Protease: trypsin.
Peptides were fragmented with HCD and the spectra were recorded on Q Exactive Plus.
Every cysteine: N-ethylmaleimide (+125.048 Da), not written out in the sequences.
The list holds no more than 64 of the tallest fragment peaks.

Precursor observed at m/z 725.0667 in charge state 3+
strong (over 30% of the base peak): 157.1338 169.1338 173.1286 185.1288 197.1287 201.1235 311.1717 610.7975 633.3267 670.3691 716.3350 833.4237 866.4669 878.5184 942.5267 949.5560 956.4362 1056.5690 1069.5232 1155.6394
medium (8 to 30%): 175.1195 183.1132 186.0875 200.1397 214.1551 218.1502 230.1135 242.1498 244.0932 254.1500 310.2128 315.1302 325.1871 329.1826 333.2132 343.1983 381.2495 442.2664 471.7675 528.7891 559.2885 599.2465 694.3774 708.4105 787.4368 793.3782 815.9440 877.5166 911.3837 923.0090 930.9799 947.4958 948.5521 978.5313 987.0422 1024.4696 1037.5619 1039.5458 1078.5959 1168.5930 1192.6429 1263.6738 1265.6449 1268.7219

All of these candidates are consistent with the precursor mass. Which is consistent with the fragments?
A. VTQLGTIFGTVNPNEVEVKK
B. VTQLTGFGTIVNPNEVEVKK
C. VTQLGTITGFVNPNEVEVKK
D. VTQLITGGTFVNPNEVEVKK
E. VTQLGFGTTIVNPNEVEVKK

B, i.e. VTQLTGFGTIVNPNEVEVKK.

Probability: 0.99
Peaks accounted for:
- 942.5267: y8
- 471.7675: y8^2
- 1056.5690: y9
- 528.7891: y9^2
- 1155.6394: y10
- 1268.7219: y11
- 787.4368: y14^2
- 815.9440: y15^2
- 866.4669: y16^2
- 923.0090: y17^2
- 987.0422: y18^2
- 1037.5619: y19^2
- 201.1235: b2
- 329.1826: b3
- 442.2664: b4
- 1039.5458: y9-NH3
- 978.5313: y18-NH3^2
- 183.1132: b2-H2O
- 311.1717: b3-H2O
- 173.1286: a2
- 325.1871: internal TQL-H2O
- 343.1983: internal TQL